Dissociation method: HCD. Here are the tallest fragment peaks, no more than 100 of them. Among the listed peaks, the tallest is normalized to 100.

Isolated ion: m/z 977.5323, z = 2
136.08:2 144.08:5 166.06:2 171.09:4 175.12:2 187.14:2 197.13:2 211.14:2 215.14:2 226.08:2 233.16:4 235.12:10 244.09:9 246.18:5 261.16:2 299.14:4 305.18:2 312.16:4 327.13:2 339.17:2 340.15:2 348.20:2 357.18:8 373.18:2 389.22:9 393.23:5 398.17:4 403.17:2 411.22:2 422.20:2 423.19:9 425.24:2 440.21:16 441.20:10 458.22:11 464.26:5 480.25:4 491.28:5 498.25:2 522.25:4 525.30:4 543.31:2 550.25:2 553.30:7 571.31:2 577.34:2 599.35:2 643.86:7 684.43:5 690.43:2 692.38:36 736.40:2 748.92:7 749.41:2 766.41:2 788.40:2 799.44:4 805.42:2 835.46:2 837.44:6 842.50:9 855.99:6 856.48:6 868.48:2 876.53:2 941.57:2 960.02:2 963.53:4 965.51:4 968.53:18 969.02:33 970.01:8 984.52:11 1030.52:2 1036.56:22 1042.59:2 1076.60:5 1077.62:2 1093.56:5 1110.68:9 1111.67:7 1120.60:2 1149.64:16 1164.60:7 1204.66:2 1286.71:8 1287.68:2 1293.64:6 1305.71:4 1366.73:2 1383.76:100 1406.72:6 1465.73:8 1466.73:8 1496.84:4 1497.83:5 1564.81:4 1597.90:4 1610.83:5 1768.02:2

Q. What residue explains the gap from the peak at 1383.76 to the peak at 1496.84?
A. The residue mass of leucine or isoleucine (L/I) is 113.08, which matches the gap of 113.08.

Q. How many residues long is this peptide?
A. A total of 17 residues.

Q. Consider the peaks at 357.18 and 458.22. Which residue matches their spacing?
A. Difference 101.04, in line with threonine (T) (residue mass 101.05).

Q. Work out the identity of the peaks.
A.
175.12 → y1 +R
393.23 → y3 +FA
464.26 → y4 +A
577.34 → y5 +L
690.43 → y6 +L
876.53 → y8 +SV
1036.56 → y9 +C[Carbamidomethyl]
1149.64 → y10 +L
1286.71 → y11 +H
643.86 → y11++
1383.76 → y12 +P
692.38 → y12++
1496.84 → y13 +L
748.92 → y13++
1597.90 → y14 +T
799.44 → y14++
855.99 → y15++ +I
244.09 → b2 +QD
357.18 → b3 +I
458.22 → b4 +T
571.31 → b5 +L
805.42 → b7 +PH
1366.73 → y12-NH3
226.08 → b2-H2O
339.17 → b3-H2O
340.15 → b3-NH3
440.21 → b4-H2O
441.20 → b4-NH3
553.30 → b5-H2O
788.40 → b7-NH3
543.31 → a5
968.53 → prec-H2O++
969.02 → prec-NH3++
187.14 → internal IT-CO
197.13 → internal IT-H2O
211.14 → internal LP
215.14 → internal IT
235.12 → internal PH
348.20 → internal LPH
856.48 → y15++ isotope
1497.83 → y13 isotope

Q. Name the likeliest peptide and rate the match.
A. QDITLPHLC[Carbamidomethyl]SVLLAFAR, 99%

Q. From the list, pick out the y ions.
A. y1, y3, y4, y5, y6, y8, y9, y10, y11, y12, y13, y14 and y15.

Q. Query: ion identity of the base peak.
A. Ion: y12. m/z: 1383.76. Corresponds to the last 12 residues (PHLCSVLLAFAR), charge 1+.

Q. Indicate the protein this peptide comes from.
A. FAST kinase domain-containing protein 4 (TBRG4, Q969Z0), residues 362 to 378.